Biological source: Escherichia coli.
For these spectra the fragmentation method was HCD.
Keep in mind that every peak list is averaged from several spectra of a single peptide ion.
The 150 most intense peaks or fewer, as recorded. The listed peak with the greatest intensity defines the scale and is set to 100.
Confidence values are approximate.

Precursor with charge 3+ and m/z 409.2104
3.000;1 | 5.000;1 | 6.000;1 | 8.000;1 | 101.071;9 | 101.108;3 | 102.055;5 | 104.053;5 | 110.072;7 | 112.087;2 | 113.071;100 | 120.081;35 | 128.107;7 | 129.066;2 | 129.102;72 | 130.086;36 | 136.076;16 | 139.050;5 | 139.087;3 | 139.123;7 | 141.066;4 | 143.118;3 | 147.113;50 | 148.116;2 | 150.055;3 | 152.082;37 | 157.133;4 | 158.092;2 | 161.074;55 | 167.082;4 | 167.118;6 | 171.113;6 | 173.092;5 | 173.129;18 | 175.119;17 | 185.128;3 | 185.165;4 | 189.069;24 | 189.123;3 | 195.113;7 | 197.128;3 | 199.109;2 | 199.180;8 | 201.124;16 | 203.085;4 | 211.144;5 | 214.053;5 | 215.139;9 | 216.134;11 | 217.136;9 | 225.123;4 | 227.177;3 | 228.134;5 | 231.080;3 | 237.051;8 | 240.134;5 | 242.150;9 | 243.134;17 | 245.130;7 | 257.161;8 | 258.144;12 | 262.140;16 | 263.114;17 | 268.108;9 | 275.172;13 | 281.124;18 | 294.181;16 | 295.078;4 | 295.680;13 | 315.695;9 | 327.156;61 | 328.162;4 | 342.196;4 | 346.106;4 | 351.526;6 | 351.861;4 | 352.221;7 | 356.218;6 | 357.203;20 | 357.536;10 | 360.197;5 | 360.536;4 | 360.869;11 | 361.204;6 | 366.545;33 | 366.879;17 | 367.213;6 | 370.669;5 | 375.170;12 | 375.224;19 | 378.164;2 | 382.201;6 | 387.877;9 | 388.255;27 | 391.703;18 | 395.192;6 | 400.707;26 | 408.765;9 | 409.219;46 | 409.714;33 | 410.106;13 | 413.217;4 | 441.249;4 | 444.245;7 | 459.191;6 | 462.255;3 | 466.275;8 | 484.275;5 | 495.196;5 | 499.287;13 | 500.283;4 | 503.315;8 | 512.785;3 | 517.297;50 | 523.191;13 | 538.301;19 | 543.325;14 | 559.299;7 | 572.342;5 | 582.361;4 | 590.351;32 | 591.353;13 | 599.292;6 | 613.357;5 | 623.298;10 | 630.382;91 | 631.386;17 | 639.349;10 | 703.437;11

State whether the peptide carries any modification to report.
Yes. Modification list: oxidation on M1 and oxidation on M2.

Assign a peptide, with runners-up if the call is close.
M(+15.99)M(+15.99)DLISKIDK (prob. 99%)

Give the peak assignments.
immonium K 101.108
immonium M 104.053
y(1)-H2O 129.102
y(1)-NH3 130.086
y(1) 147.113
y(1) iso1 148.116
b(2)-CH4SO 231.080
y(2) 262.140
b(2) 295.078
y(5)^2 295.680
b(3)-CH4SO 346.106
y(6)^2 352.221
y(9)^3 360.197
y(9)^3 iso1 360.536
y(3) 375.224
parent-CH4SO^3 387.877
b(4)-CH4SO 459.191
y(8)^2 466.275
a(4) 495.196
y(4) 503.315
b(4) 523.191
y(5)-H2O 572.342
y(5) 590.351
y(5) iso1 591.353
y(6) 703.437